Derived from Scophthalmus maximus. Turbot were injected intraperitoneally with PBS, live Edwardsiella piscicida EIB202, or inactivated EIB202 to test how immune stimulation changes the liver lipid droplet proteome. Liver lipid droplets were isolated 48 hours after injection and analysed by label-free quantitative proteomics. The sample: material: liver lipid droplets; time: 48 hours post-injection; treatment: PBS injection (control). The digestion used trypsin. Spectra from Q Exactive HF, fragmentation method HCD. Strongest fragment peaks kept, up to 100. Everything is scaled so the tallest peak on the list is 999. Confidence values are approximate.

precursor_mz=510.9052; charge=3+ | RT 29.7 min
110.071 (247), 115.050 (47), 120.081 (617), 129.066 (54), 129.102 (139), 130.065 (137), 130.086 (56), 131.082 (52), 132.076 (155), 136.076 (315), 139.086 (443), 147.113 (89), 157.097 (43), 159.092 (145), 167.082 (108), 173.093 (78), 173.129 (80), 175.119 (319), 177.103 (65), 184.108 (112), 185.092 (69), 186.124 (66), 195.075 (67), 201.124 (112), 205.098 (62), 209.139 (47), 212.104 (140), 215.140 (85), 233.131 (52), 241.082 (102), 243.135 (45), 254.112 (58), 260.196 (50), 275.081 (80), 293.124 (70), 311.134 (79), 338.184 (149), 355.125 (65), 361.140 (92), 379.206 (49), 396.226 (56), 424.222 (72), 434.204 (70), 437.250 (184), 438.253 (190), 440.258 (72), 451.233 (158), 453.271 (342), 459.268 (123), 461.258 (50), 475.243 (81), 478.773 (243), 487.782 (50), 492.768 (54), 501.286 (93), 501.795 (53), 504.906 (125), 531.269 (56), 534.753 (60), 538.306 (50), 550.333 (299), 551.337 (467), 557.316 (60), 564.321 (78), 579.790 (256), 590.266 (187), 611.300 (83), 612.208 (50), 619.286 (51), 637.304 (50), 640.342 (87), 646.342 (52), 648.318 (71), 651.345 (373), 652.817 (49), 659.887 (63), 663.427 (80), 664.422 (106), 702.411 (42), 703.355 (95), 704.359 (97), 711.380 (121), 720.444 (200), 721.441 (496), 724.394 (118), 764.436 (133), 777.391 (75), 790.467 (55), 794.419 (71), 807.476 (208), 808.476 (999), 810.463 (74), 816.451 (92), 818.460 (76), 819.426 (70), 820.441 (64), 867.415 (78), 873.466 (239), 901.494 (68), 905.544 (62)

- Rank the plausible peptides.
  QEDPC[Carbamidomethyl]HISIFER (prob. 99%)

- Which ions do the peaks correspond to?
  110.07 immonium H, 120.08 immonium F, 175.12 y1, 241.08 b2-NH3, 338.18 internal HIS, 355.13 b3-H2O, 434.20 y3-NH3, 451.23 y3, 504.91 p-H2O(3+), 531.27 y8(2+), 564.32 y4, 579.79 y9(2+), 612.21 b5-H2O, 637.30 y10(2+), 651.35 y5, 764.44 y6, 901.49 y7

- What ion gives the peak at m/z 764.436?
  m/z 764.436 is due to y6, that is, the last 6 residues (ISIFER), charge 1+.

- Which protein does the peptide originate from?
  Complement component 6, duplicate 2 (c6.2, A0A8D3AQX8), residues 603 to 614.

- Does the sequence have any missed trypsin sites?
  No missed sites.

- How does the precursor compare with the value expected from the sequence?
  Taking 510.9050 as the calculated m/z, the error equals +0.3 ppm.